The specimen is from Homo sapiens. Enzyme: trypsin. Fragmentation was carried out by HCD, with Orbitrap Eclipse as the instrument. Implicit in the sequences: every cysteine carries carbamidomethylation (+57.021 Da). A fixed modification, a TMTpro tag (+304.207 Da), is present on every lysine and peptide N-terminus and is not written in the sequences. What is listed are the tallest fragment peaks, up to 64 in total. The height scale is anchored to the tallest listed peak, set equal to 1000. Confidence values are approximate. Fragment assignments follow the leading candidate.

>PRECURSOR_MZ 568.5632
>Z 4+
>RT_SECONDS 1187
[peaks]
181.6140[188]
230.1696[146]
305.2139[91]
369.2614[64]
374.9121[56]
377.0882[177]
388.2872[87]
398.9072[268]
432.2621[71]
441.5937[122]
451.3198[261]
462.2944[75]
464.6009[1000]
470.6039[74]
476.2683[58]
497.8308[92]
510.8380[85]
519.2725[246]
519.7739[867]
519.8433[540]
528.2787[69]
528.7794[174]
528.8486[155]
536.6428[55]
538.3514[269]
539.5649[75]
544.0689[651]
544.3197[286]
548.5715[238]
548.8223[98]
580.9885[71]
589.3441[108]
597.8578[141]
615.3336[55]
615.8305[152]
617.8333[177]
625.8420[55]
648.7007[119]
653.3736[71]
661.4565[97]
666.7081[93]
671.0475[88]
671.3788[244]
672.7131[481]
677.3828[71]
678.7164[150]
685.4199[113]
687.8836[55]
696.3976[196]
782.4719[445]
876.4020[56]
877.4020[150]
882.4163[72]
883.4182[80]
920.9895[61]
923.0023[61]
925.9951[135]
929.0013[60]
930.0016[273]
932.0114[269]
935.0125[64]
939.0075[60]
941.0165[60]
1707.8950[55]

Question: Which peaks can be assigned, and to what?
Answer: cleaved tag = 305.2139, b1^2 = 369.2614, b5^3 = 398.9072, b6^3 = 441.5937, y1 = 451.3198, b3^2 = 462.2944, y2 = 538.3514, prec-98^4 = 544.0689, prec-98^4 13C = 544.3197, b5-17^2 = 589.3441, b5^2 = 597.8578, y8-98^2 = 625.8420, b6-17^2 = 653.3736, y3 = 685.4199, b7-98^2 = 696.3976, y4 = 782.4719

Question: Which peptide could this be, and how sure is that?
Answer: KADRDQS[+79.9663]PFSK, 99%